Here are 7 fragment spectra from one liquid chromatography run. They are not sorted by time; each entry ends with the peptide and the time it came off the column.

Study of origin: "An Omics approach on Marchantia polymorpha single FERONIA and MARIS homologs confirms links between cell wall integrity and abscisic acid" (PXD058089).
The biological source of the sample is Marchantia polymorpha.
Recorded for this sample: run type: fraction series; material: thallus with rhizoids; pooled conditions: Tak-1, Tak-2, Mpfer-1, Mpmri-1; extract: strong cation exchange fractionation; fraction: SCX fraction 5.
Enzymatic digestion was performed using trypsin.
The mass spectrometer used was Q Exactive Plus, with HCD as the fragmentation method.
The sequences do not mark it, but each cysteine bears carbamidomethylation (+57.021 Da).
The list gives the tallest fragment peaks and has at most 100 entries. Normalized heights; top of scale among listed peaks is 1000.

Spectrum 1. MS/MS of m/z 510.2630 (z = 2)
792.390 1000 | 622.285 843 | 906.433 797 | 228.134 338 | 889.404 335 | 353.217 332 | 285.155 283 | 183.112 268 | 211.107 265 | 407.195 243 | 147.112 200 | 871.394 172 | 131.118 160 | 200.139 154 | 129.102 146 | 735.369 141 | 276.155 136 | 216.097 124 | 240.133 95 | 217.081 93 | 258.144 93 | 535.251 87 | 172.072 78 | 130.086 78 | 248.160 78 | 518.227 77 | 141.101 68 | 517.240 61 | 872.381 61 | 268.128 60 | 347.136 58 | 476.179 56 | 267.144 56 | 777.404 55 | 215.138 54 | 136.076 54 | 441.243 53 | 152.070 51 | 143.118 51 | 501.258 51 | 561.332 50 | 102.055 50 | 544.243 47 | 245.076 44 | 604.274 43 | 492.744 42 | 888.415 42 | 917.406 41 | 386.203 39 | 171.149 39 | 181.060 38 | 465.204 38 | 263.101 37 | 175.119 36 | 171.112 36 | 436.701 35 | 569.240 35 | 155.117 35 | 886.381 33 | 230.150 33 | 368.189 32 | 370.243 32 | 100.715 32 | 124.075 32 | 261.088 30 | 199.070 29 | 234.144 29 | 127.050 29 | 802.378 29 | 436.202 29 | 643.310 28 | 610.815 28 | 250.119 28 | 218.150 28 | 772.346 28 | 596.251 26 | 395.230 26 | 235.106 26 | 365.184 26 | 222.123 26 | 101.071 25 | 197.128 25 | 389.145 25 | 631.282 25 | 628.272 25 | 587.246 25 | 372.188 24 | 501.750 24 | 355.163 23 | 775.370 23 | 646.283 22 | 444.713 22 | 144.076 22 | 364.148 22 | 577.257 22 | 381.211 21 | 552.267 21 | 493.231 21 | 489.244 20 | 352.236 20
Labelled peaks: y1 +K (147.112) | y2 +E (276.155) | y3 +M (407.195) | y4 +Q (535.251) | y4^2+ (268.128) | y5 +S (622.285) | y6 +L (735.369) | y6^2+ (368.189) | y7 +G (792.390) | y8 +N (906.433) | b2 +IN (228.134) | b3 +G (285.155) | y1-18 (129.102) | y1-17 (130.086) | y2-18 (258.144) | y4-18 (517.240) | y4-17 (518.227) | y5-18 (604.274) | y7-17 (775.370) | y8-18 (888.415) | y8-17 (889.404) | y8-18^2+ (444.713) | b2-17 (211.107) | b3-18 (267.144) | b4-17 (381.211) | a2 (200.139) | parent-18^2+ (501.258) | parent-17^2+ (501.750) | GL-28 internal (143.118) | NG-28 internal (144.076) | GL internal (171.112) | NG internal (172.072) | SQ internal (216.097) | ME internal (261.088) | SQM internal (347.136) | NGLS internal (372.188) | GLSQ internal (386.203) | QME internal (389.145) | SQME internal (476.179) | Q immonium (101.071) | E immonium (102.055)
Top hit: INGLSQMEK
Assignment confidence: 99%
Retention time: 38.5 min

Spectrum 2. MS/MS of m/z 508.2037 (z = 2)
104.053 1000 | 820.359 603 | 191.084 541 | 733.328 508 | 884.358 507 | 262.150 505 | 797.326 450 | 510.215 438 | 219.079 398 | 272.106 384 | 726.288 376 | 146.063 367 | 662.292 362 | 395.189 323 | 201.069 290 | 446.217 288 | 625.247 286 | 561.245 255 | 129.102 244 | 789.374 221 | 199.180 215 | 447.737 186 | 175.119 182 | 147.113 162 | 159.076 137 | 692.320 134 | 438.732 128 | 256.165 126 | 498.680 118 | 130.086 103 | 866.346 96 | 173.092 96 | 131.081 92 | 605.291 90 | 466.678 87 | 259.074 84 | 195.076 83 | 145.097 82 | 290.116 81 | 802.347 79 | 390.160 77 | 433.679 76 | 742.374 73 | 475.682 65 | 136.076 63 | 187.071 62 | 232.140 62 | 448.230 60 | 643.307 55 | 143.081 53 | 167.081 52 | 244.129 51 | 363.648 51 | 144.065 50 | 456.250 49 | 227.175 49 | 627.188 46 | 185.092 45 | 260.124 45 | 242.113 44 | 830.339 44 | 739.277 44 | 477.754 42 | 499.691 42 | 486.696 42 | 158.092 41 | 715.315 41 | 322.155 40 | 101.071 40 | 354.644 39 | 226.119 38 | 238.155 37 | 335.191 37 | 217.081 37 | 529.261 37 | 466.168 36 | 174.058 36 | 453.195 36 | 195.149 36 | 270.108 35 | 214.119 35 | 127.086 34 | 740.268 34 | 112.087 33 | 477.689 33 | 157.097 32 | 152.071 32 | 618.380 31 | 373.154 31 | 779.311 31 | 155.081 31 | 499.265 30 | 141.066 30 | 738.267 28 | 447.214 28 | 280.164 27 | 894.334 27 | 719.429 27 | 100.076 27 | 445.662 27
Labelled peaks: y1 +R (175.119) | y2 +M[Oxidation] (322.155) | y3 +M (453.195) | y4 +G (510.215) | y5 +D (625.247) | y6 +T (726.288) | y6^2+ (363.648) | y7 +A (797.326) | y8 +S (884.358) | b2 +MS (219.079) | b3 +A (290.116) | y1-17 (158.092) | y4-64 (446.217) | y5-64 (561.245) | y6-64 (662.292) | y6-18^2+ (354.644) | y7-64 (733.328) | y7-18 (779.311) | y7-18^2+ (390.160) | y8-64 (820.359) | y8-18 (866.346) | y8-18^2+ (433.679) | b2-18 (201.069) | b3-18 (272.106) | b4-18 (373.154) | a2 (191.084) | parent-17^2+ (499.691) | SA-28 internal (131.081) | SA-18 internal (141.066) | AT-28 internal (145.097) | AT-18 internal (155.081) | SA internal (159.076) | AT internal (173.092) | TD internal (217.081) | SAT-18 internal (242.113) | SAT internal (260.124) | M immonium (104.053) | R-17 immonium (112.087)
Top hit: MSATDGMM[Oxidation]R
Assignment confidence: 90%
Other contenders: MSATDGM[Oxidation]MR (5%)
Retention time: 24.1 min

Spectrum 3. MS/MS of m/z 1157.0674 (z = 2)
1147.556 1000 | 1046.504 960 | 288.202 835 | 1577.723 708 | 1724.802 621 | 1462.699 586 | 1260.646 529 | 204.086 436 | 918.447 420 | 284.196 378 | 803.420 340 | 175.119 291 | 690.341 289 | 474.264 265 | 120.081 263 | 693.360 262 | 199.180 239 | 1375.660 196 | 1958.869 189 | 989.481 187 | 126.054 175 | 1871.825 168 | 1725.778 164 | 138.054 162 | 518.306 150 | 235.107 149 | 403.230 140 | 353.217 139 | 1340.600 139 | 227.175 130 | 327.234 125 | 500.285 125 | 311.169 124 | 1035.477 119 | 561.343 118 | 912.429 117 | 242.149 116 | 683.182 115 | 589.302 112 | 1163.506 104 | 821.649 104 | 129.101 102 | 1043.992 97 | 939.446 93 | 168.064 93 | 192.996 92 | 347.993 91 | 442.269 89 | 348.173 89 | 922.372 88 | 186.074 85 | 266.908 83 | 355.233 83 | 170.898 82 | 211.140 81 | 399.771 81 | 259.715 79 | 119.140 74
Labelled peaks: y1 +R (175.119) | y2 +L (288.202) | y3 +D (403.230) | y4 +A (474.264) | y5 +D (589.302) | y6 +T (690.341) | y7 +L (803.420) | y8 +D (918.447) | y9 +A (989.481) | y10 +G (1046.504) | y11 +T (1147.556) | y12 +L (1260.646) | y13 +D (1375.660) | y14 +S (1462.699) | y15 +D (1577.723) | y16 +F (1724.802) | y18 +SF (1958.869) | y20^2+ +GA (1043.992) | b2 +LL (227.175) | b3 +G (284.196) | b4 +A (355.233) | b5 +S (442.269) | b10-18 (1035.477) | a2 (199.180) | SF internal (235.107) | LGA internal (242.149) | F immonium (120.081)
Top hit: LLGASFFDSDLTGADLTDADLR
Assignment confidence: 99%
Retention time: 95.1 min

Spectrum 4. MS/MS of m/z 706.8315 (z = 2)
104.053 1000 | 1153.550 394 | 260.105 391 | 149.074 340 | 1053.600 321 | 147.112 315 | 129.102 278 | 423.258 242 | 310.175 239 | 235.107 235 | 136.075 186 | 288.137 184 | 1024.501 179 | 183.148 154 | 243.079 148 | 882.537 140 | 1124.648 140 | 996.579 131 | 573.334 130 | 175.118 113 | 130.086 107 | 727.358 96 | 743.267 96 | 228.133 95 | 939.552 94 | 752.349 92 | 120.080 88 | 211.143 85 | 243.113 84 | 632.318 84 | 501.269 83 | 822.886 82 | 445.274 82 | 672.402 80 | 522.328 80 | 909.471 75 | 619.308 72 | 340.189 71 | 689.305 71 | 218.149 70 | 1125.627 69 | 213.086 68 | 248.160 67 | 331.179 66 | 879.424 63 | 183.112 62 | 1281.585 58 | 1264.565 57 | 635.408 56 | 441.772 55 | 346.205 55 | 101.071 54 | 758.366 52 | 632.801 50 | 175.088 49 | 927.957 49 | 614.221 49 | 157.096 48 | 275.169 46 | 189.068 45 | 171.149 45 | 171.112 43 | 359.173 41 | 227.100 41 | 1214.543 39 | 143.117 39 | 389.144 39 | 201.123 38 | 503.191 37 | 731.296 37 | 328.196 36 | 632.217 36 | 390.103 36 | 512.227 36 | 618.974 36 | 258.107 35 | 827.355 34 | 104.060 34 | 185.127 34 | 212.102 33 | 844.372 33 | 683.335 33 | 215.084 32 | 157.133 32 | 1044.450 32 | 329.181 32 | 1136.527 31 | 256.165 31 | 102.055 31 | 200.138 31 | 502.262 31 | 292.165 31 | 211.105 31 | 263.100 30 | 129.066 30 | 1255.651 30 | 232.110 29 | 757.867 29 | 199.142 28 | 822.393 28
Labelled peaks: y1 +K (147.112) | y2 +Y (310.175) | y3 +L (423.258) | y4 +V (522.328) | y5 +L (635.408) | y7 +CN (909.471) | y8 +D (1024.501) | y9 +E (1153.550) | b2 +MQ (260.105) | b3 +E (389.144) | y1-18 (129.102) | y1-17 (130.086) | y2-18 (292.165) | y9-17 (1136.527) | y10-17 (1264.565) | y10-17^2+ (632.801) | b2-17 (243.079) | a2 (232.110) | DCN internal (390.103) | DCNL internal (503.191) | Q immonium (101.071) | E immonium (102.055) | M immonium (104.053) | Y immonium (136.075)
Top hit: MQEDCNLVLYK
Assignment confidence: 99%
Another precursor seems to contribute: VGMAGGGPLVQVQAK, 2+, precursor 706.39. Ions: b2 (157.096) | y2 (218.149) | b3 (288.137) | y3 (346.205) | b4 (359.173) | y4 (445.274) | y5 (573.334) | y6 (672.402) | y8 (882.537) | y9 (939.552) | y10 (996.579) | y11 (1053.600)
Retention time: 63.0 min

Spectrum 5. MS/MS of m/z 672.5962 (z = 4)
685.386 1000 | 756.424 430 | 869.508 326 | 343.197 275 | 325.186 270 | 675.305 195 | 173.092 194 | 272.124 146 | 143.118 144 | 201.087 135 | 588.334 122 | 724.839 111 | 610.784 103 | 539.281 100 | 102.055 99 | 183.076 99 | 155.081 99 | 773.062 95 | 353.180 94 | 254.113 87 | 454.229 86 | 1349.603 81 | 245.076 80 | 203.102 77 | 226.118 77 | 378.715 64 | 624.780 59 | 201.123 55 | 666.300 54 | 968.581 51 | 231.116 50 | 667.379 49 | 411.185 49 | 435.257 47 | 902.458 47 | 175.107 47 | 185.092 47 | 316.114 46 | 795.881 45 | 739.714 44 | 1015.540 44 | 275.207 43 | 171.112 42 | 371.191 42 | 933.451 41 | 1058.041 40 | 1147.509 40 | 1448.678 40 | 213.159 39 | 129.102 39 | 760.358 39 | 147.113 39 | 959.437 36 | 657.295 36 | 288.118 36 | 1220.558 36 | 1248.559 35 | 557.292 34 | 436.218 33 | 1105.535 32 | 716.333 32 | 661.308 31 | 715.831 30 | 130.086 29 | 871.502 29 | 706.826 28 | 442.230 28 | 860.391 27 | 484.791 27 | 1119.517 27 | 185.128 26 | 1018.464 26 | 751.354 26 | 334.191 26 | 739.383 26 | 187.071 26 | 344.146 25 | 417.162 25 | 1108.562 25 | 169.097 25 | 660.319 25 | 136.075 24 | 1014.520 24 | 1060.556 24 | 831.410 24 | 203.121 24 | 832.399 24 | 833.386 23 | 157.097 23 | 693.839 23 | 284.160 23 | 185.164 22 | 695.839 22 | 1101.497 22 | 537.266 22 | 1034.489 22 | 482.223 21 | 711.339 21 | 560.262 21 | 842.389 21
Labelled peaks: y1 +K (147.113) | y2 +K (275.207) | y5 +PSE (588.334) | y6 +P (685.386) | y6^2+ (343.197) | y7 +A (756.424) | y7^2+ (378.715) | y8 +L (869.508) | y8^2+ (435.257) | y9 +V (968.581) | y9^2+ (484.791) | y19^2+ (1014.520) | y20^2+ +S (1058.041) | y21^2+ +T (1108.562) | y21^3+ (739.383) | y22^3+ +T (773.062) | b2 +EA (201.087) | b3 +A (272.124) | b4 +V (371.191) | b7 +TTS (660.319) | b9 +TA (832.399) | b16^2+ (795.881) | b17^2+ +E (860.391) | y1-18 (129.102) | y1-17 (130.086) | y6-18 (667.379) | y6-18^2+ (334.191) | b2-18 (183.076) | b3-18 (254.113) | b4-18 (353.180) | b5-18 (454.229) | b14-18^2+ (693.839) | a1 (102.055) | a2 (173.092) | AV-28 internal (143.118) | PS-28 internal (157.097) | AP internal (169.097) | AV internal (171.112) | TT-28 internal (175.107) | PS internal (185.092) | LA internal (185.128) | VL-28 internal (185.164) | AD internal (187.071) | VT internal (201.123) | TT internal (203.102) | VL internal (213.159) | DE internal (245.076) | TAD internal (288.118) | ADE internal (316.114) | DEV internal (344.146) | PPSE internal (411.185) | TADE internal (417.162) | PSEK internal (442.230) | PPSEK internal (539.281) | y21^3+ iso1 (739.714)
Top hit: EAAVTTSTADKDLTADEVLAPPSEKK
Assignment confidence: 99%
Retention time: 64.9 min

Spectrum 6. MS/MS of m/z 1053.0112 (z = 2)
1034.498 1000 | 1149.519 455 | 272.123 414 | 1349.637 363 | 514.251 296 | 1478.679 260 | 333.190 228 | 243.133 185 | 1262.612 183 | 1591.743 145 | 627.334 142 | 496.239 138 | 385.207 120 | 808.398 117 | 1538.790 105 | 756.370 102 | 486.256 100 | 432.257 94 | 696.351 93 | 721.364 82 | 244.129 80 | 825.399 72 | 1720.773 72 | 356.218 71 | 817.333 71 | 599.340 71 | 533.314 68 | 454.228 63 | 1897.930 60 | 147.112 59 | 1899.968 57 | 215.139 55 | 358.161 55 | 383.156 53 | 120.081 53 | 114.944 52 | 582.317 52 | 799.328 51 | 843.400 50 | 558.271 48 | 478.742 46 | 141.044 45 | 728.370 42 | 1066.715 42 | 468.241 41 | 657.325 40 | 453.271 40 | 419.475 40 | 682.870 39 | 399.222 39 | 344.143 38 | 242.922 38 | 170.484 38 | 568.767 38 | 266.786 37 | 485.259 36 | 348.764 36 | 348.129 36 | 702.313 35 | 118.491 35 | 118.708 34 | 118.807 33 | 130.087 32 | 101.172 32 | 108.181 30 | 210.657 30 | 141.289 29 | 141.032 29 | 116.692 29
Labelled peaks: y1 +K (147.112) | y2 +W (333.190) | y3 +V (432.257) | y4 +T (533.314) | y6 +GM (721.364) | y7 +S (808.398) | y9 +PE (1034.498) | y10 +D (1149.519) | y11 +L (1262.612) | y12 +S (1349.637) | y13 +E (1478.679) | y14 +L (1591.743) | b3 +DGV (272.123) | b4 +L (385.207) | b5 +E (514.251) | b6 +L (627.334) | b7 +E (756.370) | b8 +S (843.400) | y1-17 (130.087) | b5-18 (496.239) | b8-18 (825.399) | a3 (244.129) | a5 (486.256) | a6 (599.340) | LE-28 internal (215.139) | LE internal (243.133) | LEL internal (356.218) | GVLE internal (399.222) | LELE internal (485.259)
Top hit: DGVLELESLDPESGMTVWK
Assignment confidence: 99%
Retention time: 94.5 min

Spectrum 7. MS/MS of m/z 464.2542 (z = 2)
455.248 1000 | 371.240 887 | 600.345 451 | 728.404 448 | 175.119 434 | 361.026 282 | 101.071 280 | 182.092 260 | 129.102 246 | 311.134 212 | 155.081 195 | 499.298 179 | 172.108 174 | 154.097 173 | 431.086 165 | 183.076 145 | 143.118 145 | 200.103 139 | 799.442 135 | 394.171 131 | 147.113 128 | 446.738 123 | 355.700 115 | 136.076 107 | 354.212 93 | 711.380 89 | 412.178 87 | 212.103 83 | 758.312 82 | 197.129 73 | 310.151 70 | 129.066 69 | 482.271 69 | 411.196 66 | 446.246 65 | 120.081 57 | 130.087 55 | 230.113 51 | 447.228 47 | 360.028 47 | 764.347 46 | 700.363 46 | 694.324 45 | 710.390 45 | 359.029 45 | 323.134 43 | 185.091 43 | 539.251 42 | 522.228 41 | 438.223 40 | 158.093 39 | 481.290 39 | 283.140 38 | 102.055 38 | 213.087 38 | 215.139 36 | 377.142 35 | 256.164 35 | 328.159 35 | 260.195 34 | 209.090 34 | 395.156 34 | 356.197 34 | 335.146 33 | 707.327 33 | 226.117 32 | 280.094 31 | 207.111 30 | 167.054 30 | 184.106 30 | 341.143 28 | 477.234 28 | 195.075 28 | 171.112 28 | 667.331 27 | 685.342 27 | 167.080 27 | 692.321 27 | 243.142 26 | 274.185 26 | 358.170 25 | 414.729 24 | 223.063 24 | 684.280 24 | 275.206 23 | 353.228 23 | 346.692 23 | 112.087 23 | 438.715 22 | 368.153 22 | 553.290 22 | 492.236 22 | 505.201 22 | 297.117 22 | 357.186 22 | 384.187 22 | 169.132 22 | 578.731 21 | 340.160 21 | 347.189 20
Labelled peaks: y1 +R (175.119) | y2 +V (274.185) | y3 +P (371.240) | y4 +Q (499.298) | y5 +T (600.345) | y6 +Q (728.404) | y7 +A (799.442) | b2 +QA (200.103) | b3 +Q (328.159) | y1-17 (158.093) | y3-18 (353.228) | y3-17 (354.212) | y4-18 (481.290) | y4-17 (482.271) | y6-18 (710.390) | y6-17 (711.380) | y6-18^2+ (355.700) | b2-18 (182.092) | b2-17 (183.076) | b3-18 (310.151) | b3-17 (311.134) | b4-18 (411.196) | b4-17 (412.178) | b5-18 (539.251) | a1 (101.071) | a2 (172.108) | parent-18^2+ (455.248) | PV-28 internal (169.132) | PV internal (197.129) | QT-18 internal (212.103) | QP internal (226.117) | QT internal (230.113) | QTQ-18 internal (340.160) | QTQ internal (358.170) | R-17 immonium (112.087)
Top hit: QAQTQPVR
Assignment confidence: 99%
Retention time: 6.4 min